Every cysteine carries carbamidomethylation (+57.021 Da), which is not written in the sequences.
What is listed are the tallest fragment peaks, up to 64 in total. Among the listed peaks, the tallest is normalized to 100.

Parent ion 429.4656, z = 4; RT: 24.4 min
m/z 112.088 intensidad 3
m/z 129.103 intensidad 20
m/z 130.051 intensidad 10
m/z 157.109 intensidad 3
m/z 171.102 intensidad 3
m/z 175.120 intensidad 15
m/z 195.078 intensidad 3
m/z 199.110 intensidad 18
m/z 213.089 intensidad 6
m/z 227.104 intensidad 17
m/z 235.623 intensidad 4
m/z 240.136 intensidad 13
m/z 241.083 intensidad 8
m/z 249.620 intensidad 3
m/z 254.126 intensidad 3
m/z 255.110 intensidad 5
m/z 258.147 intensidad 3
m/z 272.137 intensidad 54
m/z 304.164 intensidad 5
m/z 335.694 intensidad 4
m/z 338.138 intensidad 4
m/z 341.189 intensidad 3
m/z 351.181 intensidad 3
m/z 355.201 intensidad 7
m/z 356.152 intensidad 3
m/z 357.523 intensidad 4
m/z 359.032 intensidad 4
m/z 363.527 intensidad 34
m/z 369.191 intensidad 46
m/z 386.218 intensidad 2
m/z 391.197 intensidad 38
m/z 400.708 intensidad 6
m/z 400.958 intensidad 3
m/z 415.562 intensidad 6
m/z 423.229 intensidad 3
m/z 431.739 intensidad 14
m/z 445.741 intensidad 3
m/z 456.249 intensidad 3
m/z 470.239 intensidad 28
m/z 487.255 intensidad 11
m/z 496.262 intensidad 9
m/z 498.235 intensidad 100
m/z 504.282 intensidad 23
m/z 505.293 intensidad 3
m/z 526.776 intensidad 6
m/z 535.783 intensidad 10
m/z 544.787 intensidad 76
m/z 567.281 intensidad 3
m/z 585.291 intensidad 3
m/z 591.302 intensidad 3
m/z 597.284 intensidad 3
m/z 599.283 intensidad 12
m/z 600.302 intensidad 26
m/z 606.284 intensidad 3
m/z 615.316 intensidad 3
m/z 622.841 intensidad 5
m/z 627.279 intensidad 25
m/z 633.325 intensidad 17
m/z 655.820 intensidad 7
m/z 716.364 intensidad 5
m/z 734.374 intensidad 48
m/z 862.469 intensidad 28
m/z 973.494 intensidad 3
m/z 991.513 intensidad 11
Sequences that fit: {"RDPEEPEKTELSER": "high, 99%"}
Mods: none; Theoretical neutral mass: 1713.8170 Da; Precursor error: +9.5 ppm; Intensity explained: 86%; Neutral mass: 1713.833 Da; Residues whose order the peaks leave open: R1-D2
Explained peaks: 498.235 [b4]; 544.787 [y9++]; 272.137 [b2]; 734.374 [y6]; 369.191 [b3]; 391.197 [y3]; 363.527 [y9+++]; 862.469 [y7]; 470.239 [a4]; 600.302 [y10-H2O++]; 627.279 [b5]; 504.282 [y4]; 199.110 [int(PE-CO)]; 633.325 [y5]; 227.104 [int(PE)]; 175.120 [y1]; 431.739 [y7++]; 240.136 [int(EK-H2O)]; 599.283 [a5]; 991.513 [y8]; 487.255 [y4-NH3]; 535.783 [y9-H2O++]; 496.262 [y8++]; 355.201 [int(PEK)]; 213.089 [int(DP)]; 716.364 [y6-H2O]; 255.110 [b2-NH3]; 304.164 [y2]; 423.229 [y7-NH3++]; 351.181 [b3-H2O]; 249.620 [b4++]; 585.291 [int(PEKTE)]; 254.126 [b2-H2O]; 456.249 [int(PEKT)]; 606.284 [b10++]; 973.494 [y8-H2O]; 157.109 [y1-H2O]; 597.284 [b10-H2O++]; 258.147 [int(EK)]; 112.088 [imm(R-NH3)]; 615.316 [y5-H2O]

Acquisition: The sample under study is from Homo sapiens. Proteins were cut into peptides with trypsin. Fragmented using HCD.